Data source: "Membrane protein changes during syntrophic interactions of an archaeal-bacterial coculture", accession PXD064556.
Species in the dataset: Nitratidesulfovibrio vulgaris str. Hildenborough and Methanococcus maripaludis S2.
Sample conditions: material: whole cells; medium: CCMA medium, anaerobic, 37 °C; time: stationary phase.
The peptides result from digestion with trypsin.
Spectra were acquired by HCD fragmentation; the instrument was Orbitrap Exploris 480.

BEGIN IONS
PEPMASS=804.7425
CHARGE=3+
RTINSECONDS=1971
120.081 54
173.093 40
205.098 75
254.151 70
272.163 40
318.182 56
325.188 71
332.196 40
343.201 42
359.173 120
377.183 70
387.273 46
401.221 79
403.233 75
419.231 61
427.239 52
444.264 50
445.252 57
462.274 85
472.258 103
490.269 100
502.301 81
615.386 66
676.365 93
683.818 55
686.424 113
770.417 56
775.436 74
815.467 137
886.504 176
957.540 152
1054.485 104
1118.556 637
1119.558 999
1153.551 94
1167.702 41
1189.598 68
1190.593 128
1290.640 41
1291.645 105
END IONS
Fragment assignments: 387.273 (y3 +LVR) | 502.301 (y4 +D) | 615.386 (y5 +L) | 686.424 (y6 +A) | 815.467 (y7 +E) | 886.504 (y8 +A) | 957.540 (y9 +A) | 1054.485 (b11) | 1153.551 (b12 +V) | 1119.558 (b24(2+)) | 683.818 (b15-H2O(2+)) | 173.093 (int. TA)
Peptide candidates: {"SGTATALHEDAVSGSAAAEALDLVR": "fairly high, 90%"}
Modified residues: none; Monoisotopic mass: 2411.1928 Da; Source protein: Glu/Leu/Phe/Val dehydrogenase family protein (DVU_0964, Q72DG5); Protein's organism: Nitratidesulfovibrio vulgaris; Measured neutral mass: 2411.206 Da